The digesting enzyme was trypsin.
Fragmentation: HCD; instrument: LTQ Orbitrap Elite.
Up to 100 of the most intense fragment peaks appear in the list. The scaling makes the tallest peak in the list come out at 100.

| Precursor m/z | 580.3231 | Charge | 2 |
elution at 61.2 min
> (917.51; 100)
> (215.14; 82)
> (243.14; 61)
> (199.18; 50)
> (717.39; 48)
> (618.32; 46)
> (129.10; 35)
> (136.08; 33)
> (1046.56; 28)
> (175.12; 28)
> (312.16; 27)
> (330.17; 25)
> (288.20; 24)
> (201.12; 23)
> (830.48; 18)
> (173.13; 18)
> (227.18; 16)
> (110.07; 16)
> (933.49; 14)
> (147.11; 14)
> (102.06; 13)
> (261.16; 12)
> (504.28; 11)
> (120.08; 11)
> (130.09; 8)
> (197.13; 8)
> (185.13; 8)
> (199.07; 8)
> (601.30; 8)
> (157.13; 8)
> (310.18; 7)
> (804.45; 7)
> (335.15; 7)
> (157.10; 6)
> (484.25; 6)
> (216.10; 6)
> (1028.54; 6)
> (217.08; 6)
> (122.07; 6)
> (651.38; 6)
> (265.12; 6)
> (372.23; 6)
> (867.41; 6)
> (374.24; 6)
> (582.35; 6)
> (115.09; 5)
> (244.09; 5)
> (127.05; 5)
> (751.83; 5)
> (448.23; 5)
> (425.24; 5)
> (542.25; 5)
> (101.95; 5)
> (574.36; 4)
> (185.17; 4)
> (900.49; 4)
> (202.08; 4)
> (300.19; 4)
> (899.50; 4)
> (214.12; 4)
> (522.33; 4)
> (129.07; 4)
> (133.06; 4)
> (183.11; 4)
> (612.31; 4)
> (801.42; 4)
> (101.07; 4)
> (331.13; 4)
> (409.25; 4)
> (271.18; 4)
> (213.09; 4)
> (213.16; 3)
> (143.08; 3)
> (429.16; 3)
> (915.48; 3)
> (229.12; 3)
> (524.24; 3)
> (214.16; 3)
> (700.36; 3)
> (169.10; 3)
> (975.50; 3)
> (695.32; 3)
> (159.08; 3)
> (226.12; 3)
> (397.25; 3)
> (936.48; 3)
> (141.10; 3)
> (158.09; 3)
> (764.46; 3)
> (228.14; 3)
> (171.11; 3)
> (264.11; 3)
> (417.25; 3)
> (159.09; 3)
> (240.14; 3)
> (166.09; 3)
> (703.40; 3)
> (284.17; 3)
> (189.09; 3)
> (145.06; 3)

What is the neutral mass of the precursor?
1158.632 Da, where the mass equals 2 times (m/z − 1.00728).

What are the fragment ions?
| m/z | ion |
|---|---|
| 102.06 | immonium E |
| 158.09 | y1-NH3 |
| 173.13 | int(SL-CO) |
| 175.12 | y1 |
| 183.11 | int(SL-H2O) |
| 185.17 | int(LV-CO) |
| 189.09 | int(ES-CO) |
| 199.07 | int(ES-H2O) |
| 201.12 | int(SL) |
| 202.08 | int(NS) |
| 213.16 | int(LV) |
| 214.12 | int(VN) |
| 215.14 | a2 |
| 217.08 | int(ES) |
| 243.14 | b2 |
| 271.18 | y2-NH3 |
| 288.20 | y2 |
| 300.19 | int(SLV) |
| 312.16 | b3-H2O |
| 330.17 | b3 |
| 331.13 | int(NSE) |
| 417.25 | y3 |
| 425.24 | b4-H2O |
| 504.28 | y4 |
| 601.30 | y5-NH3 |
| 618.32 | y5 |
| 700.36 | y6-NH3 |
| 717.39 | y6 |
| 830.48 | y7 |
| 899.50 | y8-H2O |
| 900.49 | y8-NH3 |
| 917.51 | y8 |
| 1028.54 | y9-H2O |
| 1046.56 | y9 |

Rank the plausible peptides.
#1 IESLVNSEIR [0.99]

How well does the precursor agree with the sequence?
The m/z should be 580.3195 in theory, so the error is +6.2 ppm.